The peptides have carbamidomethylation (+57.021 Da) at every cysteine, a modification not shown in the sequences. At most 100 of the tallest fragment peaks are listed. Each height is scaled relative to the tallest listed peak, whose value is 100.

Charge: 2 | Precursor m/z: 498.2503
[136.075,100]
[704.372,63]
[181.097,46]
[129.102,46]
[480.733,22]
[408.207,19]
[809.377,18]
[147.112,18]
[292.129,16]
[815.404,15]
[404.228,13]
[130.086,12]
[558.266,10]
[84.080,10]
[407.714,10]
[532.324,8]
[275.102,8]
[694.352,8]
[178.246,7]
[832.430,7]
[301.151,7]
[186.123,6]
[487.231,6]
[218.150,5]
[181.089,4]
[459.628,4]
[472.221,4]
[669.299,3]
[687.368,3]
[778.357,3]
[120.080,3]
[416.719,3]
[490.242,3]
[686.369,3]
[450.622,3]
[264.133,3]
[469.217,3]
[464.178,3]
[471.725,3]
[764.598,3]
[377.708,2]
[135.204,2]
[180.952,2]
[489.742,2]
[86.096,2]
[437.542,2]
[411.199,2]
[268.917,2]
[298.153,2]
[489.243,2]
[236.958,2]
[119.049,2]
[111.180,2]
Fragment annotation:
- 147.11: y1 +K
- 218.15: y2 +A
- 404.23: y3 +W
- 532.32: y4 +K
- 704.37: y6 +GD
- 832.43: y7 +Q
- 416.72: y7(2+)
- 292.13: b2 +YQ
- 464.18: b4 +GD
- 778.36: b6 +KW
- 129.10: y1-H2O
- 130.09: y1-NH3
- 815.40: y7-NH3
- 407.71: y7-H2O(2+)
- 408.21: y7-NH3(2+)
- 275.10: b2-NH3
- 264.13: a2
- 489.24: p-H2O(2+)
- 489.74: p-NH3(2+)
- 301.15: int. GDK
- 487.23: int. GDKW
- 84.08: immonium K-NH3
- 136.08: immonium Y
Sequence: YQGDKWAK
Confidence in the match: 99%
Elemental formula: C46H66N12O13
Bonds covered: 6 of 7
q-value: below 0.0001
Observed mass: 994.486 Da

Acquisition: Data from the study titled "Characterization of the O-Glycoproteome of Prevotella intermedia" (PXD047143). The sample was obtained from Prevotella intermedia ATCC 25611 = DSM 20706. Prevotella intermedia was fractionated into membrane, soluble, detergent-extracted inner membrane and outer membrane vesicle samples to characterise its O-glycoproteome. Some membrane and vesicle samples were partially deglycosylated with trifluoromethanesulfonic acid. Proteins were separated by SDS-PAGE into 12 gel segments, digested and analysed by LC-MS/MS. Recorded for this sample: strain: ATCC 25611. Protease: trypsin. Data were collected on Orbitrap Fusion Lumos.